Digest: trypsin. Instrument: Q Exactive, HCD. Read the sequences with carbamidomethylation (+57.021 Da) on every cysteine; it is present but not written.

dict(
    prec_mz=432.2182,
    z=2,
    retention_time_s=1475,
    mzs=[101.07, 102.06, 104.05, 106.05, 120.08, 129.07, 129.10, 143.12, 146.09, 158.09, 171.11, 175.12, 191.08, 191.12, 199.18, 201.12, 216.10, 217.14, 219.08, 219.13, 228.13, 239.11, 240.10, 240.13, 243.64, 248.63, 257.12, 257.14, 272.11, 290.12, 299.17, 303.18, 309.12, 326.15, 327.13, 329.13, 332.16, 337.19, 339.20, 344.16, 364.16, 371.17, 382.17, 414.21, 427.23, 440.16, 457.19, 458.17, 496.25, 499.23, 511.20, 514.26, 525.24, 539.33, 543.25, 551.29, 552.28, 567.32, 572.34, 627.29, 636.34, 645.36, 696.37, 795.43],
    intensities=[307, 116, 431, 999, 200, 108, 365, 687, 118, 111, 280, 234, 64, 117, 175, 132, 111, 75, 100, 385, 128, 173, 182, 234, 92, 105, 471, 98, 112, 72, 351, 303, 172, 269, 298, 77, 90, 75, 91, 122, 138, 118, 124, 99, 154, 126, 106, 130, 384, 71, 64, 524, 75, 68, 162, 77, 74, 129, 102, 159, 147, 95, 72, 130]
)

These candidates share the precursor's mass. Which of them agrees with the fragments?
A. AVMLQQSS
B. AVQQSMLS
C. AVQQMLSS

Selected: B, AVQQSMLS. b and y ions that find a matching peak: 2 for A, 6 for B and 4 for C.

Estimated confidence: almost certain
Fragment matches:
- y1, 106.05
- y2, 219.13
- b2, 171.11
- b3, 299.17
- b4, 427.23
- b5, 514.26
- y2-H2O, 201.12
- y3-H2O, 332.16
- b5-H2O, 496.25
- b6-H2O, 627.29
- a2, 143.12
- int QQS-H2O, 326.15
- int QQS, 344.16
- imm Q, 101.07
- imm M, 104.05